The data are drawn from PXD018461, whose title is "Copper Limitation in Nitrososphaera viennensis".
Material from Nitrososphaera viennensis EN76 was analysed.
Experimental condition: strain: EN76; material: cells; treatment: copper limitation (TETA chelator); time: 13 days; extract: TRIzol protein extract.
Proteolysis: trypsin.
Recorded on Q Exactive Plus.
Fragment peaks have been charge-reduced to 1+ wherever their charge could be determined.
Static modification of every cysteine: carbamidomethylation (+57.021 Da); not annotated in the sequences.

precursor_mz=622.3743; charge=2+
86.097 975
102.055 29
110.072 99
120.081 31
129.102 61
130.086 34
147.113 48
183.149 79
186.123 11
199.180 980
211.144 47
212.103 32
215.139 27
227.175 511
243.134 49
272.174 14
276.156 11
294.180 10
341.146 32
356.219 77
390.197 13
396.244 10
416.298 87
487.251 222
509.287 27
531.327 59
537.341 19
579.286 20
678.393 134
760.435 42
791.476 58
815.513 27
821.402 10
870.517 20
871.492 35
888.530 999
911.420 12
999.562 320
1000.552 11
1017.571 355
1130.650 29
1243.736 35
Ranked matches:
1. IIEPLFDRLK, 99%
Error: +0.4 ppm
Share of listed intensity explained: 93%
Bonds covered: 8 of 9
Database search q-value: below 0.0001
Source protein: Putative Mg-chelatase subunit (NVIE_008220, A0A060HIB4)
Location: 296-305
Organism: Nitrososphaera viennensis
Ion assignments: y7 at 888.530, a2 at 199.180, immonium L/I at 86.097, b2 at 227.175, y8 at 1017.571, y8-H2O at 999.562, int. EPLF at 487.251, y5 at 678.393, y3 at 416.298, int. PL-CO at 183.149, b3 at 356.219, y1-H2O at 129.102, y4 at 531.327, y6 at 791.476, int. IE at 243.134, y1 at 147.113, int. PL at 211.144, precursor at 1243.736, y1-NH3 at 130.086, immonium F at 120.081, y9 at 1130.650, immonium E at 102.055, y8^2 at 509.287, int. IE-CO at 215.139, y7-H2O at 870.517, y8-NH3 at 1000.552, y6^2 at 396.244